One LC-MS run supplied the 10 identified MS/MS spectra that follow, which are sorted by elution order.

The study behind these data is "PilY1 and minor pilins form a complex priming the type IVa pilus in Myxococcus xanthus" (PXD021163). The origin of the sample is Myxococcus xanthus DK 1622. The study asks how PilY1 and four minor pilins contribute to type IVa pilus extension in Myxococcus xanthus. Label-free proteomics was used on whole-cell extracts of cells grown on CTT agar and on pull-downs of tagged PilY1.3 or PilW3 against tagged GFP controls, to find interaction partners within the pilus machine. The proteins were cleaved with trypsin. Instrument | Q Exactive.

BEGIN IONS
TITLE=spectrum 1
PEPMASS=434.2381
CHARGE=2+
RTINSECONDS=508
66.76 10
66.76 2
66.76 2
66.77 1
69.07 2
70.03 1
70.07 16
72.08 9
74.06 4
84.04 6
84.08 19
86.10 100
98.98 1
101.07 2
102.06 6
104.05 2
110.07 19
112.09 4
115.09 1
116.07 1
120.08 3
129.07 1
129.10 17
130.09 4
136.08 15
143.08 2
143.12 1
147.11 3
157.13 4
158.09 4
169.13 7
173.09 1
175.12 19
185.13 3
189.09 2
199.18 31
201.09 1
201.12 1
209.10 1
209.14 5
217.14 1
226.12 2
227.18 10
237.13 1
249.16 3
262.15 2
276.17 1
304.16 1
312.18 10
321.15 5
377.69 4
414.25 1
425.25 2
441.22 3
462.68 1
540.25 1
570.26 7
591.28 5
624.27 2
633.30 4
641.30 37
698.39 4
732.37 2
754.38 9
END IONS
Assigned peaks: 175.12 is y(1) +R; 312.18 is y(2) +H; 441.22 is y(3) +E; 570.26 is y(4) +E; 641.30 is y(5) +A; 321.15 is y(5)(2+); 754.38 is y(6) +L; 377.69 is y(6)(2+); 227.18 is b(2) +IL; 158.09 is y(1)-NH3; 624.27 is y(5)-NH3; 199.18 is a(2); 157.13 is internal LA-CO; 173.09 is internal AE-CO; 185.13 is internal LA; 201.09 is internal AE; 84.04 is imm E-H2O; 86.10 is imm L/I; 102.06 is imm E; 110.07 is imm H; 112.09 is imm R-NH3
Possible identities:
1. ILAEEHR (confidence 0.99)
Error: +0.7 ppm; Matched intensity: 63%; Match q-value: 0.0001

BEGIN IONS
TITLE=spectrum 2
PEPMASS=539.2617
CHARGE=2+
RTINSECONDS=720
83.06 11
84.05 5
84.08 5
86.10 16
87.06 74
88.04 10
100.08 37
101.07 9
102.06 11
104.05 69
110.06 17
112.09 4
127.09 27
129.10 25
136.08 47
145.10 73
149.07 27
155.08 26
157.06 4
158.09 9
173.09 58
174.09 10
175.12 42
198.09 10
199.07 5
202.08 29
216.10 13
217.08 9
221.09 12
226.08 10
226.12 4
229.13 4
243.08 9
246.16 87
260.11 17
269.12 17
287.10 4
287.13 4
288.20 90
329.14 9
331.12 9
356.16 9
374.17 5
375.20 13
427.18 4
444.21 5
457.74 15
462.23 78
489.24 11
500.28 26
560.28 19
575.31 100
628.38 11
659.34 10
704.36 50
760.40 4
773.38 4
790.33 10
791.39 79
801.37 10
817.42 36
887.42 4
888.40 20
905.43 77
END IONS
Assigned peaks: 175.12 is y(1) +R; 246.16 is y(2) +A; 375.20 is y(3) +E; 462.23 is y(4) +S; 575.31 is y(5) +L; 704.36 is y(6) +E; 791.39 is y(7) +S; 905.43 is y(8) +N; 173.09 is b(2) +AT; 287.13 is b(3) +N; 374.17 is b(4) +S; 158.09 is y(1)-NH3; 229.13 is y(2)-NH3; 773.38 is y(7)-H2O; 887.42 is y(8)-H2O; 888.40 is y(8)-NH3; 155.08 is b(2)-H2O; 269.12 is b(3)-H2O; 356.16 is b(4)-H2O; 145.10 is a(2); 174.09 is internal NS-CO; 198.09 is internal TN-H2O; 199.07 is internal SE-H2O; 202.08 is internal NS; 216.10 is internal TN; 217.08 is internal SE; 331.12 is internal NSE; 84.05 is imm E-H2O; 86.10 is imm L/I; 87.06 is imm N; 102.06 is imm E; 112.09 is imm R-NH3
Possible identities:
1. ATNSELSEAR (confidence 0.99)
Error: -0.9 ppm; Matched intensity: 61%; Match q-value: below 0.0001

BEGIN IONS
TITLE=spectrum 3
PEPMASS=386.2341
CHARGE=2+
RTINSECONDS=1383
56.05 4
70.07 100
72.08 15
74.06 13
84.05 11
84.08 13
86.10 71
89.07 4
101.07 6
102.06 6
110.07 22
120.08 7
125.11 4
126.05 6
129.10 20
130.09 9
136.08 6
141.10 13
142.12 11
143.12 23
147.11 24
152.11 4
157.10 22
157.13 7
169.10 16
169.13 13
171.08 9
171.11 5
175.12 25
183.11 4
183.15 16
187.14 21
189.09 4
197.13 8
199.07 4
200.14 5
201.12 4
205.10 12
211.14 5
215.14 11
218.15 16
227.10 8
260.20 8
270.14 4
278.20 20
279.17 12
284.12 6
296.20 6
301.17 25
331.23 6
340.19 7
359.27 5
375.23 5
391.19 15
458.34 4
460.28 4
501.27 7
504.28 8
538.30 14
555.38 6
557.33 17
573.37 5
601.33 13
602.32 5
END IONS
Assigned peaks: 147.11 is y(1) +K; 218.15 is y(2) +A; 331.23 is y(3) +L; 460.28 is y(4) +E; 557.33 is y(5) +P; 279.17 is y(5)(2+); 215.14 is b(2) +LT; 129.10 is y(1)-H2O; 130.09 is y(1)-NH3; 200.14 is y(2)-H2O; 201.12 is y(2)-NH3; 197.13 is b(2)-H2O; 187.14 is a(2); 340.19 is internal PEL; 70.07 is imm P; 74.06 is imm T; 84.05 is imm E-H2O; 84.08 is imm K-NH3; 86.10 is imm L/I; 102.06 is imm E
Possible identities:
1. LTPELAK (confidence 0.99)
Error: -0.2 ppm; Matched intensity: 47%; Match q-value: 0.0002

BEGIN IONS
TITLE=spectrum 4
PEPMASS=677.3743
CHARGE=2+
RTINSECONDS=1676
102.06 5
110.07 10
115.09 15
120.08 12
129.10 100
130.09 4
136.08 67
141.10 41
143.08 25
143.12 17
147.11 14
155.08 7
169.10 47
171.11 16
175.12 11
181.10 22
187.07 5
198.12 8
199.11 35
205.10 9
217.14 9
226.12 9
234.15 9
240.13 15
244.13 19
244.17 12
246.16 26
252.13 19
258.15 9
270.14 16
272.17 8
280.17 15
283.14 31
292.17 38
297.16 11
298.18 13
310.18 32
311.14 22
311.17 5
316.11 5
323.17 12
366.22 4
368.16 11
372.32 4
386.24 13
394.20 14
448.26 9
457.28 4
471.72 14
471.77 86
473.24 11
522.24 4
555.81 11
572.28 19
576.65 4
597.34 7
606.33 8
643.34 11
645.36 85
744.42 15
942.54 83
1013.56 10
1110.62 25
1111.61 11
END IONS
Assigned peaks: 147.11 is y(1) +K; 234.15 is y(2) +S; 645.36 is y(7); 744.42 is y(8) +V; 471.77 is y(10)(2+) +PT; 1013.56 is y(11) +A; 1110.62 is y(12) +P; 555.81 is y(12)(2+); 606.33 is y(13)(2+) +T; 143.08 is b(2) +AA; 244.13 is b(3) +T; 129.10 is y(1)-H2O; 130.09 is y(1)-NH3; 597.34 is y(13)-H2O(2+); 226.12 is b(3)-H2O; 323.17 is b(4)-H2O; 394.20 is b(5)-H2O; 115.09 is a(2); 252.13 is internal ATP-H2O; 270.14 is internal ATP; 280.17 is internal PTV-H2O; 298.18 is internal PTV
Possible identities:
1. AATPAPTVPATAASK (confidence 0.99)
Error: +3.0 ppm; Matched intensity: 42%; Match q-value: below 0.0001

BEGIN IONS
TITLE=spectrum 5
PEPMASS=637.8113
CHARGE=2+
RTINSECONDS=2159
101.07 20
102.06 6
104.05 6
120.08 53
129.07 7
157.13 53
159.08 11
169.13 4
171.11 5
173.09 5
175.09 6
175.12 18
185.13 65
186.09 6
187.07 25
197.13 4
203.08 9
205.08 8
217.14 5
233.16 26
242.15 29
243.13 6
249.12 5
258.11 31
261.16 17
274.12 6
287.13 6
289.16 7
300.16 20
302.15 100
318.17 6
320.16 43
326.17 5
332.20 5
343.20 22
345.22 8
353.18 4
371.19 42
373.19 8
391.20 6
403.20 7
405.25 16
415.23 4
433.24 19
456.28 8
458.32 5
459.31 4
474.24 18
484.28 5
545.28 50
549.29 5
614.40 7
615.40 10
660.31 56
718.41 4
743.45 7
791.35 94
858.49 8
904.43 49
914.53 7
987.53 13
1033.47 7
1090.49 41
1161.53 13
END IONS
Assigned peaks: 175.12 is y(1) +R; 289.16 is y(2) +N; 403.20 is y(3) +N; 474.24 is y(4) +A; 545.28 is y(5) +A; 660.31 is y(6) +D; 791.35 is y(7) +M; 904.43 is y(8) +I; 1033.47 is y(9) +E; 1090.49 is y(10) +G; 1161.53 is y(11) +A; 185.13 is b(2) +LA; 242.15 is b(3) +G; 371.19 is b(4) +E; 484.28 is b(5) +I; 353.18 is b(4)-H2O; 157.13 is a(2); 343.20 is a(4); 456.28 is a(5); 101.07 is internal AG-CO; 129.07 is internal AG; 159.08 is internal GE-CO; 186.09 is internal AN; 187.07 is internal GE; 243.13 is internal EI; 258.11 is internal AGE; 300.16 is internal GEI; 102.06 is imm E; 104.05 is imm M
Possible identities:
1. LAGEIMDAANNR (confidence 0.99)
Error: -0.3 ppm; Matched intensity: 62%; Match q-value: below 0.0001

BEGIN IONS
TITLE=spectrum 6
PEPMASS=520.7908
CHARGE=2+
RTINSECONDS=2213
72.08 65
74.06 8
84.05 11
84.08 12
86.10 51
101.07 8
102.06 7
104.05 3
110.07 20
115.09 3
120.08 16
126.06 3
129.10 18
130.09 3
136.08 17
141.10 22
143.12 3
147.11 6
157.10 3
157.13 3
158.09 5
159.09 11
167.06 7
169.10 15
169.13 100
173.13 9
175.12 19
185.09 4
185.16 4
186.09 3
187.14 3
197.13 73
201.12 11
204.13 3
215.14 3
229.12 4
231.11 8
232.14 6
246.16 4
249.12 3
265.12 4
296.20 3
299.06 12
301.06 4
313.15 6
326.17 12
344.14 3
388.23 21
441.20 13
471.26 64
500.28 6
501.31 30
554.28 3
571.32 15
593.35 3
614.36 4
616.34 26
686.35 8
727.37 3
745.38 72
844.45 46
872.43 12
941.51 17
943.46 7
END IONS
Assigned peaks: 175.12 is y(1) +R; 232.14 is y(2) +G; 388.23 is y(4) +GV; 501.31 is y(5) +I; 616.34 is y(6) +D; 745.38 is y(7) +E; 844.45 is y(8) +V; 941.51 is y(9) +P; 471.26 is y(9)(2+); 197.13 is b(2) +VP; 296.20 is b(3) +V; 158.09 is y(1)-NH3; 727.37 is y(7)-H2O; 169.13 is a(2); 129.10 is internal GV-CO; 157.10 is internal GV; 201.12 is internal VE-CO; 229.12 is internal VE; 326.17 is internal PVE; 344.14 is internal VED; 441.20 is internal PVED; 554.28 is internal PVEDI; 72.08 is imm V; 84.05 is imm E-H2O; 86.10 is imm L/I; 102.06 is imm E
Possible identities:
1. VPVEDIGVGR (confidence 0.99)
Error: +0.8 ppm; Matched intensity: 71%; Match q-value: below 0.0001

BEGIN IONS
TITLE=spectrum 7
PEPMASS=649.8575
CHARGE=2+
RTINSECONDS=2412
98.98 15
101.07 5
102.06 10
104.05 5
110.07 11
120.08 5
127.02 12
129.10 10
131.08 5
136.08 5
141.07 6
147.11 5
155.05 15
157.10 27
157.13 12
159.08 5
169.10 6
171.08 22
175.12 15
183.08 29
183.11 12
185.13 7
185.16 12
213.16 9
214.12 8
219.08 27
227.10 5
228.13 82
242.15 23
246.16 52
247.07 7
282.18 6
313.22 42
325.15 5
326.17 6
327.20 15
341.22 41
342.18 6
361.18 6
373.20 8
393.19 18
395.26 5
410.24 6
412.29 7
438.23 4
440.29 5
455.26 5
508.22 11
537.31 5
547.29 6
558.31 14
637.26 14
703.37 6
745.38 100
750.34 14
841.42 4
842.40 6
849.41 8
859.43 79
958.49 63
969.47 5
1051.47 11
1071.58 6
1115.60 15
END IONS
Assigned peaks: 175.12 is y(1) +R; 246.16 is y(2) +A; 361.18 is y(3) +D; 547.29 is y(5) +SV; 745.38 is y(7) +PT; 373.20 is y(7)(2+); 859.43 is y(8) +N; 958.49 is y(9) +V; 1071.58 is y(10) +I; 157.10 is b(2) +VG; 228.13 is b(3) +A; 341.22 is b(4) +I; 841.42 is y(8)-H2O; 842.40 is y(8)-NH3; 537.31 is b(6)-NH3; 129.10 is a(2); 313.22 is a(4); 157.13 is internal AI-CO; 185.13 is internal AI; 185.16 is internal IV-CO; 213.16 is internal IV; 214.12 is internal VN; 242.15 is internal GAI; 327.20 is internal IVN
Possible identities:
1. VGAIVNPTSVDAR (confidence 0.99)
Error: +1.1 ppm; Matched intensity: 63%; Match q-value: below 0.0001

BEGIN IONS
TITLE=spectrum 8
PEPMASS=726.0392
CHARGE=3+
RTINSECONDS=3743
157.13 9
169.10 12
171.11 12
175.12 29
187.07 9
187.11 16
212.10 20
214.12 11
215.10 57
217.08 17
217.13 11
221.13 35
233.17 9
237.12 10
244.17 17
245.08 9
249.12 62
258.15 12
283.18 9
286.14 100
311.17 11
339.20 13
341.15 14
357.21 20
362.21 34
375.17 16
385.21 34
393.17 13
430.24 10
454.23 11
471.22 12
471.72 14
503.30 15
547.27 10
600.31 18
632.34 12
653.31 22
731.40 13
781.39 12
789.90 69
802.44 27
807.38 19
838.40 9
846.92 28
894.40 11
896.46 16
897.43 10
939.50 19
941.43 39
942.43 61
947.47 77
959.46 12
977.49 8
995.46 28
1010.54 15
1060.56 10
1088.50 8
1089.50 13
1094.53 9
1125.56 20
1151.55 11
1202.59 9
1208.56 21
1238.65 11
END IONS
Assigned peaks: 175.12 is y(1) +R; 503.30 is y(4) +SLQ; 632.34 is y(5) +E; 731.40 is y(6) +V; 802.44 is y(7) +A; 939.50 is y(8) +H; 1010.54 is y(9) +A; 1125.56 is y(10) +D; 1238.65 is y(11) +L; 789.90 is y(14)(2+) +PNE; 846.92 is y(15)(2+) +N; 215.10 is b(2) +VD; 286.14 is b(3) +A; 385.21 is b(4) +V; 781.39 is y(14)-NH3(2+); 838.40 is y(15)-NH3(2+); 187.11 is a(2); 258.15 is a(3); 357.21 is a(4); 311.17 is internal VNP; 341.15 is internal PNE; 454.23 is internal PNEL
Possible identities:
1. VDAVVNPNELDAHAVESLQR (confidence 0.99)
Error: +1.7 ppm; Matched intensity: 42%; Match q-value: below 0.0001

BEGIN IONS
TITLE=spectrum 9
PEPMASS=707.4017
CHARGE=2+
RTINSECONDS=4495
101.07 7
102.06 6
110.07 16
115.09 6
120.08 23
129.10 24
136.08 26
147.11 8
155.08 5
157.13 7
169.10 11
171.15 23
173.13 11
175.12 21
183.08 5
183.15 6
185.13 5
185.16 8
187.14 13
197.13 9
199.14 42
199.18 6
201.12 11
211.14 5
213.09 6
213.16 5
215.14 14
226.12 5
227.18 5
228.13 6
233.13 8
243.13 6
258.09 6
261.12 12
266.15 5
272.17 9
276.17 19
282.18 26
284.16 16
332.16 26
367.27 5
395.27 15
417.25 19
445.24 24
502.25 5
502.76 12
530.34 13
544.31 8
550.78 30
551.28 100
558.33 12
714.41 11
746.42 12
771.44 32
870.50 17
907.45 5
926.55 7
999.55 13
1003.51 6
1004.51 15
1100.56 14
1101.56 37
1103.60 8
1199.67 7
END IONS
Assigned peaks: 175.12 is y(1) +R; 276.17 is y(2) +T; 714.41 is y(6); 771.44 is y(7) +G; 870.50 is y(8) +V; 999.55 is y(9) +E; 1199.67 is y(11) +SL; 215.14 is b(2) +LT; 197.13 is b(2)-H2O; 284.16 is b(3)-H2O; 187.14 is a(2); 102.06 is imm E
Possible identities:
1. LTSLEVGPLLDTR (confidence 0.99)
Error: +1.0 ppm; Matched intensity: 20%; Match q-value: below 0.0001

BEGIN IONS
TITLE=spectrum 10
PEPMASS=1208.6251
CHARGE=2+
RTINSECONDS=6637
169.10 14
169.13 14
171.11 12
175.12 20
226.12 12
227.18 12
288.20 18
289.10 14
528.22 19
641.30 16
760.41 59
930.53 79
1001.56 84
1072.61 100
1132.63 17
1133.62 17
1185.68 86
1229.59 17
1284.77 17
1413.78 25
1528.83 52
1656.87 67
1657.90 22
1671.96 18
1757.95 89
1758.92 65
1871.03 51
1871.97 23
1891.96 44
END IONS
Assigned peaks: 175.12 is y(1) +R; 288.20 is y(2) +L; 760.41 is y(6); 930.53 is y(8) +GL; 1001.56 is y(9) +A; 1072.61 is y(10) +A; 1185.68 is y(11) +L; 1284.77 is y(12) +V; 1413.78 is y(13) +E; 1528.83 is y(14) +D; 1656.87 is y(15) +Q; 1757.95 is y(16) +T; 1871.03 is y(17) +L; 171.11 is b(2) +GL; 528.22 is b(6)-H2O; 641.30 is b(7)-H2O; 289.10 is internal C[Carbamidomethyl]GA
Possible identities:
1. GLSC[Carbamidomethyl]GALTQDEVLAAGLTLEELR (confidence 0.99)
Error: +1.7 ppm; Matched intensity: 75%; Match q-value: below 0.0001